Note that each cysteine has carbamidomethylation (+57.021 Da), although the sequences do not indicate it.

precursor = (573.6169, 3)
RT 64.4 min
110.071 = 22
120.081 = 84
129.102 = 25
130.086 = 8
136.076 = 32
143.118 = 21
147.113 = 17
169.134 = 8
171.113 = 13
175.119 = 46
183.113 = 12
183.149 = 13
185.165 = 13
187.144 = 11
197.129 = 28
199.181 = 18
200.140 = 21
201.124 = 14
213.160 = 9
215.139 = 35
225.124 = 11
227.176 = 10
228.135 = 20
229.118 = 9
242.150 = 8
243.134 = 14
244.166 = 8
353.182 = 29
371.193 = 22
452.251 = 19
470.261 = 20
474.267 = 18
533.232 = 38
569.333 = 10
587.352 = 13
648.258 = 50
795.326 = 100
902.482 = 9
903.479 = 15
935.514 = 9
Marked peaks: 175.119 -> y1; 533.232 -> y4; 648.258 -> y5; 795.326 -> y6; 243.134 -> b2; 371.193 -> b3; 470.261 -> b4; 569.333 -> b5; 225.124 -> b2-H2O; 353.182 -> b3-H2O; 452.251 -> b4-H2O; 215.139 -> a2; 200.140 -> QV-CO internal; 228.135 -> QV internal; 242.150 -> IQ internal; 120.081 -> Imm-F
Best hit: EIQVVQNIFDENDR
Probability correct: 99%
PTMs: none
Formula: C73H115N21O27
Theoretical neutral mass: 1717.8271 Da
Intensity explained: 60%
Bond coverage: 8 of 13
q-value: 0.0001
Source protein: Hydrogenase nickel incorporation protein HypB (hypB, A0A857DIQ1)
Residues: 5-18
Observed mass: 1717.829 Da

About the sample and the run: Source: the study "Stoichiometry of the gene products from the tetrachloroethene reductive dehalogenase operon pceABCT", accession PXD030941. The sample under study is from Dehalobacter restrictus. Digestion of the proteins employed trypsin. For these measurements the instrument was Orbitrap Exploris 480 and fragmentation was done by HCD.